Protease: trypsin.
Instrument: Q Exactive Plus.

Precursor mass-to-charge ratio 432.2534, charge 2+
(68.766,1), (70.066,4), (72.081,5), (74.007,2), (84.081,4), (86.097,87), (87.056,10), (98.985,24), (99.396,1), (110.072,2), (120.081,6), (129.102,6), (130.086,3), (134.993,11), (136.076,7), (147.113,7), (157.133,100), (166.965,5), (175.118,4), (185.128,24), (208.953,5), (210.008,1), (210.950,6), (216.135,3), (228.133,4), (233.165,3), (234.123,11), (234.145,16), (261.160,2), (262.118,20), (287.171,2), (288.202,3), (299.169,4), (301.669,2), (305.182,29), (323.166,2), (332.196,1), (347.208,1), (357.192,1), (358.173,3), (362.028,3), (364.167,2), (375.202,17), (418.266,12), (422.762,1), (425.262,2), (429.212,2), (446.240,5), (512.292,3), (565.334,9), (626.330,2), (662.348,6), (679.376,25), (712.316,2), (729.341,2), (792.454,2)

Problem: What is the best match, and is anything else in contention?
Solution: ALNFIASK
Posterior probability: 99%

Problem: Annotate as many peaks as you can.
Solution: 157.133 -> a2, 86.097 -> Imm-L/I, 305.182 -> y3, 679.376 -> y6, 185.128 -> b2, 262.118 -> internal NF, 375.202 -> internal LNF, 234.145 -> y2, 418.266 -> y4, 234.123 -> internal NF-CO, 87.056 -> Imm-N, 565.334 -> y5, 147.113 -> y1, 129.102 -> y1-H2O, 120.081 -> Imm-F, 662.348 -> y6-NH3, 446.240 -> b4, 84.081 -> Imm-K-NH3, 299.169 -> b3, 228.133 -> internal LN, 233.165 -> internal FI-CO, 130.086 -> y1-NH3, 216.135 -> y2-H2O, 287.171 -> y3-H2O, 261.160 -> internal FI, 429.212 -> b4-NH3, 792.454 -> y7, 332.196 -> internal FIA

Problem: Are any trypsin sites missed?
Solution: Missed cleavages: none.

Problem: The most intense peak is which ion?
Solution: The peak at m/z 157.133 is a2: the first 2 residues (AL), charge 1+, minus CO.

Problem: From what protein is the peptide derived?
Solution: Uncharacterized protein LOC431885 isoform X1 (actn1.S, A0A8J0TMH9), residues 94 to 101 (shared; other genes: 1).

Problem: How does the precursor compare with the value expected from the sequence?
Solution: The deviation from the calculated m/z of 432.2529 is +1.1 ppm.